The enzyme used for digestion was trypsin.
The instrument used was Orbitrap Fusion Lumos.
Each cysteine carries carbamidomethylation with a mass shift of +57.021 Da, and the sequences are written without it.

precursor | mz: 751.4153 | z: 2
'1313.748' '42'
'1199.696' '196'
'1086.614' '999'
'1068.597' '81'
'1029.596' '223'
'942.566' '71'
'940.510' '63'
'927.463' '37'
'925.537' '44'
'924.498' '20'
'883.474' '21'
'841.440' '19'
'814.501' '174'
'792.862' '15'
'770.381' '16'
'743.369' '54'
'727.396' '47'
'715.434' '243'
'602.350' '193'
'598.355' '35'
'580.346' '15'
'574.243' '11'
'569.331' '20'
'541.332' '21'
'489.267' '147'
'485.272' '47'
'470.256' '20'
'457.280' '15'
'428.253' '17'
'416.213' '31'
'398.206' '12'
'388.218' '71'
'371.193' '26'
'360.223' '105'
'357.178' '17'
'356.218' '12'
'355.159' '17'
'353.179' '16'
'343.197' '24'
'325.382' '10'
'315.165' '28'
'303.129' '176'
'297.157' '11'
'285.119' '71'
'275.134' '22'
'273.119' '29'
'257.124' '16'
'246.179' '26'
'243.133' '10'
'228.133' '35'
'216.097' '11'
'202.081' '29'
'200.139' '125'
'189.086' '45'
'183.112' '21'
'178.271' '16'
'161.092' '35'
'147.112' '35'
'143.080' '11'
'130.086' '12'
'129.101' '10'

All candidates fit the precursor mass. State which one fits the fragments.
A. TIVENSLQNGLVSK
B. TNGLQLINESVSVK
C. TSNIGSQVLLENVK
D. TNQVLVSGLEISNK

C

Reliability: 99%
Fragment matches: [(147.112, "y1"), (246.179, "y2"), (360.223, "y3"), (489.267, "y4"), (602.350, "y5"), (715.434, "y6"), (814.501, "y7"), (942.566, "y8"), (1029.596, "y9"), (1086.614, "y10"), (1199.696, "y11"), (1313.748, "y12"), (189.086, "b2"), (303.129, "b3"), (416.213, "b4"), (129.101, "y1-H2O"), (130.086, "y1-NH3"), (343.197, "y3-NH3"), (925.537, "y8-NH3"), (1068.597, "y10-H2O"), (285.119, "b3-H2O"), (398.206, "b4-H2O"), (161.092, "a2"), (275.134, "a3"), (388.218, "a4"), (200.139, "internal NI-CO"), (202.081, "internal SN"), (216.097, "internal SQ"), (228.133, "internal NI"), (243.133, "internal LE"), (273.119, "internal GSQ"), (297.157, "internal SNI-H2O"), (315.165, "internal SNI"), (356.218, "internal LLE"), (357.178, "internal LEN"), (428.253, "internal SQVL")]